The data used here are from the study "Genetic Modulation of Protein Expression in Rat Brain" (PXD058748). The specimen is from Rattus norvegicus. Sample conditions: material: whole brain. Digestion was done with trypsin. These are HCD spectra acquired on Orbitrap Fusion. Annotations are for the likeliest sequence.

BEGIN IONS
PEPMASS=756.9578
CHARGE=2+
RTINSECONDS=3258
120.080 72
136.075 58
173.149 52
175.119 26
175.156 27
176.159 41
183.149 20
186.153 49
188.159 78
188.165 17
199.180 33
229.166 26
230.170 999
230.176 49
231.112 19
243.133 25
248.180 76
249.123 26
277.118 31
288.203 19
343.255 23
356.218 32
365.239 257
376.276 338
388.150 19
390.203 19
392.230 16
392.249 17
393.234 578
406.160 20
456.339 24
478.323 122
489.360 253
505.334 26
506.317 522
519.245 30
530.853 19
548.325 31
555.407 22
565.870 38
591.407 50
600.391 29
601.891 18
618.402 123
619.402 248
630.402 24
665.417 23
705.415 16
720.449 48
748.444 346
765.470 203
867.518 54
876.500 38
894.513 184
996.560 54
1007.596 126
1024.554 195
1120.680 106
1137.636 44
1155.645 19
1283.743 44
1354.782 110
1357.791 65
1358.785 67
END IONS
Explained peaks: 376.276 y1 +K[TMT6plex], 489.360 y2 +L, 618.402 y3 +E, 765.470 y4 +F, 894.513 y5 +E, 1007.596 y6 +I, 1120.680 y7 +L, 393.234 b1 +[TMT6plex]-Y, 506.317 b2 +L, 619.402 b3 +I, 748.444 b4 +E, 1024.554 b6 +FE, 1137.636 b7 +L, 600.391 y3-H2O, 876.500 y5-H2O, 365.239 a1, 478.323 a2, 591.407 a3, 720.449 a4, 996.560 a6, 243.133 internal IE, 249.123 internal EF-CO, 277.118 internal EF, 356.218 internal LIE, 388.150 internal EFE-H2O, 390.203 internal IEF, 406.160 internal EFE, 519.245 internal IEFE, 120.080 imm F, 136.075 imm Y, 230.170 cleaved tag
Peptide candidates:
- [TMT6plex]-YLIEFELK[TMT6plex] [confident, 99%]
Modifications: a TMT 6/10/11-plex tag on the N-terminus and a TMT 6/10/11-plex tag on K8
Molecular formula: C68[13C]8H119N11[15N]2O18
Precursor error: +0.4 ppm
Cleavages seen: 7 of 7
Protein: GTPase activating protein and VPS9 domains 1 (Gapvd1, A0A8I5Y674)
Protein positions: 155-162
Precursor neutral mass: 1511.901 Da
Order not shown by the fragments: none